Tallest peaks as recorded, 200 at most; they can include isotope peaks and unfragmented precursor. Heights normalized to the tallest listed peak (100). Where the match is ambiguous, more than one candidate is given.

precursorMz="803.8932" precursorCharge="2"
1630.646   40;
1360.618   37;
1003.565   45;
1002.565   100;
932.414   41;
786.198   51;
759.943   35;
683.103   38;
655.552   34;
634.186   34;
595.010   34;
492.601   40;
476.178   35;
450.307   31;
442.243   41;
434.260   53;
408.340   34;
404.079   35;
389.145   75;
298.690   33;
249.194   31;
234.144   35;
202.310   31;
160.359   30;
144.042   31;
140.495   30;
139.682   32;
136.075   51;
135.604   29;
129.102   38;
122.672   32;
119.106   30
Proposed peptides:
- [Gln->pyro-Glu]-QYNSEPIQVMSISK (prob. 90%)
Formula: C70H111N17O24S; Precursor mass error: +0.6 ppm; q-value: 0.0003; Order taken from the database: Q1-N3, P6-M10, S11-I12, S13-K14
Marked peaks: 129.102 is y1-H2O | 136.075 is immonium Y | 234.144 is y2 | 389.145 is b3 | 434.260 is y4 | 476.178 is b4 | 1002.565 is y9 | 1003.565 is y9 isotope

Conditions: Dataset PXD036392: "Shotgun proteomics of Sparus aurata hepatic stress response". Derived from Sparus aurata. The enzyme used for digestion was trypsin. The peptides were measured on Q Exactive.